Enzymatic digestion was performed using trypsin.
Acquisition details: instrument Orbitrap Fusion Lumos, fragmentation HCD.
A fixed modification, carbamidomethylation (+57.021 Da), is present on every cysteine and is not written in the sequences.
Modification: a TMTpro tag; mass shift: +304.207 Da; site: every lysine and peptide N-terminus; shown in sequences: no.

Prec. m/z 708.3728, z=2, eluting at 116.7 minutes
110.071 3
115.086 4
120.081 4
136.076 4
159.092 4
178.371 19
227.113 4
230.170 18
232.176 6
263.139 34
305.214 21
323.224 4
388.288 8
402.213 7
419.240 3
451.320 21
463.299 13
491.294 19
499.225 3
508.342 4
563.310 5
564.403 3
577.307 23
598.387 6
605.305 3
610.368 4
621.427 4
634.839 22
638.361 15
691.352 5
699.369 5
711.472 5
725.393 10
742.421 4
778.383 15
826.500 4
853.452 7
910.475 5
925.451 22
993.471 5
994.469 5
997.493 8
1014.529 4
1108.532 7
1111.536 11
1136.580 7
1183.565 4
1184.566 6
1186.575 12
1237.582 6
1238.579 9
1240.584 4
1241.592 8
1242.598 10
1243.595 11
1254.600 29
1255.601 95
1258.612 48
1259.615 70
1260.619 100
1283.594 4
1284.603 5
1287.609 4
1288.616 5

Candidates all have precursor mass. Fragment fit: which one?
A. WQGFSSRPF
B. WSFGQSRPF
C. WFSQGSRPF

Answer: C
Count the b and y ions that match: 7 for A, 9 for B and 11 for C.

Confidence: confident, 99%
Annotated peaks: y2 (263.14); y3 (419.24); y6 (691.35); y7 (778.38); y8 (925.45); b1 (491.29); b2 (638.36); b3 (725.39); b4 (853.45); b5 (910.48); b7^2 (577.31); y3-NH3 (402.21); b7-NH3 (1136.58); a1 (463.30); a2 (610.37); prec-H2O^2 (699.37); F immonium (120.08); W immonium (159.09); whole tag (305.21)